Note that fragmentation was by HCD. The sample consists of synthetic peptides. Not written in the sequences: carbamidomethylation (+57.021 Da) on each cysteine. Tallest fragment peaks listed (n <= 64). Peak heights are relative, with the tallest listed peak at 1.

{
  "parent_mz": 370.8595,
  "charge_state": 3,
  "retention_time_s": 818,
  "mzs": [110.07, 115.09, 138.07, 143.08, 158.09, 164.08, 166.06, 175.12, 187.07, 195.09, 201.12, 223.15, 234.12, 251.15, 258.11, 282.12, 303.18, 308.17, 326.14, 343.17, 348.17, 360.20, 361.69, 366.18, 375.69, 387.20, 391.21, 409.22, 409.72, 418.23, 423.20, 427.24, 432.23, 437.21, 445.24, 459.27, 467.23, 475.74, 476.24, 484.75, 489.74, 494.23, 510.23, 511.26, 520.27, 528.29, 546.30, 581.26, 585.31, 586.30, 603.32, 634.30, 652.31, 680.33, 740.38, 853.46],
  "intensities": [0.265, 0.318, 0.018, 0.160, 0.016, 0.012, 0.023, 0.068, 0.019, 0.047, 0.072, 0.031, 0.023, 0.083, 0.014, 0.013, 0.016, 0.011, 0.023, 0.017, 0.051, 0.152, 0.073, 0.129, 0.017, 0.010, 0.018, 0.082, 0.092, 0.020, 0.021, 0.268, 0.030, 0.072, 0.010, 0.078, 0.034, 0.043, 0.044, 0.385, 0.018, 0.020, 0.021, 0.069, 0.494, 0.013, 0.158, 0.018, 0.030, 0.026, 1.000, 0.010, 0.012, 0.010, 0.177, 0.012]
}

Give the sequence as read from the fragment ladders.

The neutral mass of the precursor (m/z 370.8595, 3+) is 1109.557 Da.

Stepping through the y ions from the C-terminus, beginning from water plus a proton (19.018):
y1 175.12: +156.10 = R
y2 303.18: +128.06 = Q
y3 360.20: +57.02 = G
y4 459.27: +99.07 = V
y5 546.30: +87.03 = S
y6 603.32: +57.02 = G
y7 740.38: +137.06 = H
y8 853.46: +113.08 = L/I
End of the y ladder to MH+: 257.10 = a gap, perhaps A + W, or E + Q

b series, read from the N-terminus, starting from a proton (1.007):
b2 143.08: +142.07 = perhaps A + A
b3 258.11: +115.03 = D
b ion 652.31: +394.20 = a gap of unknown composition

The steps fix <gap 142.07>DLHGSVGQR, where a mass stands for residues that they leave open. I and L are not distinguished.

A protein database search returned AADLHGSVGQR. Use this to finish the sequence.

AA weighs 142.074, for the gap of 142.07.
Calculated mass 1109.558 Da; observed 1109.557 Da.

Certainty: confident
Labelled peaks:
175.12,y1
303.18,y2
360.20,y3
459.27,y4
546.30,y5
603.32,y6
740.38,y7
853.46,y8
427.24,y8 2+
484.75,y9 2+
520.27,y10 2+
143.08,b2
258.11,b3
652.31,b7
158.09,y1-NH3
343.17,y3-NH3
528.29,y5-H2O
585.31,y6-H2O
586.30,y6-NH3
361.69,y7-H2O 2+
418.23,y8-H2O 2+
475.74,y9-H2O 2+
476.24,y9-NH3 2+
511.26,y10-H2O 2+
115.09,a2
187.07,AD internal
195.09,HG internal
223.15,LH-CO internal
251.15,LH internal
282.12,HGS internal
308.17,LHG internal
366.18,DLH internal
423.20,DLHG internal
437.21,ADLH internal
110.07,Imm-H